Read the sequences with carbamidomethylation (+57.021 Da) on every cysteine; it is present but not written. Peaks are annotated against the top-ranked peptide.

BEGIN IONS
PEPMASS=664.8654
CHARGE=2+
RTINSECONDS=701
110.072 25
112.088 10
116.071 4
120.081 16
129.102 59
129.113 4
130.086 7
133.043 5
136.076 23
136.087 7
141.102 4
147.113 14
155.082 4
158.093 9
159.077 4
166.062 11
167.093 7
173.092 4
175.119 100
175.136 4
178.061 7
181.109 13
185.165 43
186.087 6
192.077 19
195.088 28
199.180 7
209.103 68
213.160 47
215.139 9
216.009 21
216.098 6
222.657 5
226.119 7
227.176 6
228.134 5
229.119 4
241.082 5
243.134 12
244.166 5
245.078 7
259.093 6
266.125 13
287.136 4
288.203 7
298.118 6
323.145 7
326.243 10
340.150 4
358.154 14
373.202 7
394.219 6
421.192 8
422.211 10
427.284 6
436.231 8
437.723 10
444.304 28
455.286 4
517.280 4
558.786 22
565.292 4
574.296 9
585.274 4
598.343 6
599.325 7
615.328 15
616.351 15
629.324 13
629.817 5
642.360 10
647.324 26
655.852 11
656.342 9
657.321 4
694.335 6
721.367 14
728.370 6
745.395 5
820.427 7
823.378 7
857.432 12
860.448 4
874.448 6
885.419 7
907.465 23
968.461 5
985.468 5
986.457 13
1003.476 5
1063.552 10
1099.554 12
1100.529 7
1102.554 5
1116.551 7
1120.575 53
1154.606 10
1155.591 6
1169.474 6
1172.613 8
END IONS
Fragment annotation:
  175.119 y1
  444.304 y3
  616.351 y5
  745.395 y6
  373.202 y6++
  437.723 y7++
  1003.476 y8
  558.786 y9++
  615.328 y10++
  213.160 b2
  326.243 b3
  455.286 b4
  885.419 b8
  1154.606 b10
  158.093 y1-NH3
  598.343 y5-H2O
  599.325 y5-NH3
  728.370 y6-NH3
  985.468 y8-H2O
  986.457 y8-NH3
  185.165 a2
  655.852 precursor-H2O++
  112.088 immonium R-NH3
  129.113 immonium R
Peptide matches: {"VLLEEEGDLRR": 0.99}
Mods: none | Molecular formula: C56H97N17O20 | Theoretical neutral mass: 1327.7096 Da | Error: +5.0 ppm | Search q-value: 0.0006 | Protein's organism: Brachypodium distachyon | Precursor neutral mass: 1327.716 Da

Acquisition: Taxon: Brachypodium distachyon. Sample conditions: material: leaf; health: healthy; extract: co-immunoprecipitation eluate, in-gel trypsin digest. The proteins were cleaved with trypsin. The mass spectrometer used was Q Exactive HF, with HCD as the fragmentation method.